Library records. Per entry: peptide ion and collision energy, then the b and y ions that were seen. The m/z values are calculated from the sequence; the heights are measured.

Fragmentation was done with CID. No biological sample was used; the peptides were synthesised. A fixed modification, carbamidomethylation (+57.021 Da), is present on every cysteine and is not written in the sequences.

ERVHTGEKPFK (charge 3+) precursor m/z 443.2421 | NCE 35
705.393|11[y6] 599.838|11[y10²⁺] 591.307|100[b10²⁺] 522.278|56[b4] 405.199|11[b7²⁺]
403.724|56[y7²⁺] 391.234|11[y3] 312.167|22[b5²⁺] 261.643|11[b4²⁺]

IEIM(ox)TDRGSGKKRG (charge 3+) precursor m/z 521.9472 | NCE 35
875.429|1[b7] 725.875|54[y13²⁺] 719.328|4[b6] 689.405|4[y7] 661.354|100[y12²⁺]
632.384|1[y6] 604.812|41[y11²⁺] 545.352|3[y5] 531.294|15[y10²⁺] 510.245|28[b9²⁺]
503.253|6[b4] 488.330|5[y4] 480.770|5[y9²⁺] 466.729|4[b8²⁺] 423.257|27[y8²⁺]
360.235|3[y3] 356.218|3[b3] 345.206|1[y7²⁺] 316.696|1[y6²⁺] 243.134|23[b2]

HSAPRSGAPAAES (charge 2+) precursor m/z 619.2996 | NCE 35
1100.533|14[y12] 1013.501|20[y11] 1003.507|9[b11] 942.464|21[y10] 932.470|4[b10]
764.380|21[b8] 693.343|2[b7] 602.278|3[y7] 566.778|100[b12²⁺] 550.770|1[y12²⁺]
549.289|2[b5] 545.257|2[y6] 502.257|29[b11²⁺] 474.219|16[y5] 471.736|1[y10²⁺]
466.738|9[b10²⁺] 431.220|2[b9²⁺] 296.135|3[b3] 225.098|10[b2]

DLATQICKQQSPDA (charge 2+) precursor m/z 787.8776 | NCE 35
1275.600|5[y11] 1273.620|100[b11] 1186.589|50[b10] 1174.552|4[y10] 1058.530|14[b9]
1046.494|16[y9] 933.409|28[y8] 930.471|7[b8] 802.376|4[b7] 773.379|11[y7]
743.354|17[b13²⁺] 730.364|2[y13²⁺] 685.840|3[b12²⁺] 673.822|7[y12²⁺] 645.284|5[y6]
642.346|16[b6] 638.304|14[y11²⁺] 637.314|18[b11²⁺] 593.798|2[b10²⁺] 587.780|1[y10²⁺]
529.262|5[b5] 517.225|5[y5] 401.203|3[b4] 389.167|25[y4] 302.135|45[y3]
300.155|5[b3]